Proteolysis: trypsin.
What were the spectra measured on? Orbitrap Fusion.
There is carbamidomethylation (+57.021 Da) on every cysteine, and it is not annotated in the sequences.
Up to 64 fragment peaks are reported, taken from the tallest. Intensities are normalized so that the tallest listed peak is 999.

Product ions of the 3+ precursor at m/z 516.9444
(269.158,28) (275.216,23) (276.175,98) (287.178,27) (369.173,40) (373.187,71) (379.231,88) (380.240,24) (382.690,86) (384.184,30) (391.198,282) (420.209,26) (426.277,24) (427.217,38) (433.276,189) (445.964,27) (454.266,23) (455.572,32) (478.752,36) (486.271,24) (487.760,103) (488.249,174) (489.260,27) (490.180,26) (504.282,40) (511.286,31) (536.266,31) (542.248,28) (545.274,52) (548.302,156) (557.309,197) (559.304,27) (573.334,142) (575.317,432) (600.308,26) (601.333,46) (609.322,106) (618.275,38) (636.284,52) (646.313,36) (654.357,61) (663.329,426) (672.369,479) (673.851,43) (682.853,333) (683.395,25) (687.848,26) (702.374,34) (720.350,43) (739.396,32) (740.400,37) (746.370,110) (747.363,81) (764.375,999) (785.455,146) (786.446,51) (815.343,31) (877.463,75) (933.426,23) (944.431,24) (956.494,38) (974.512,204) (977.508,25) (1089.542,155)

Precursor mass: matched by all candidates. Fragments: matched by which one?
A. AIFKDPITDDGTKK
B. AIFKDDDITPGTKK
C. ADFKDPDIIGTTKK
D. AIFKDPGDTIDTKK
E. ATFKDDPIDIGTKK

Choice A (AIFKDPITDDGTKK).

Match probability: 99%
Assigned peaks: y7²⁺ (382.690), internal FKD (391.198), internal DPIT (427.217), y4 (433.276), internal KDPI (454.266), y12³⁺ (455.572), y9-H2O²⁺ (478.752), y9²⁺ (487.760), internal FKDP (488.249), internal IFKD (504.282), y10-H2O²⁺ (536.266), internal PITDD (542.248), y10²⁺ (545.274), y5 (548.302), b5-H2O (557.309), b5 (575.317), y11²⁺ (609.322), b6-H2O (654.357), y6 (663.329), b6 (672.369), y12-H2O²⁺ (673.851), y12²⁺ (682.853), y13²⁺ (739.396), y7-H2O (746.370), y7 (764.375), b7 (785.455), y8 (877.463), y9-H2O (956.494), y9 (974.512), y10 (1089.542)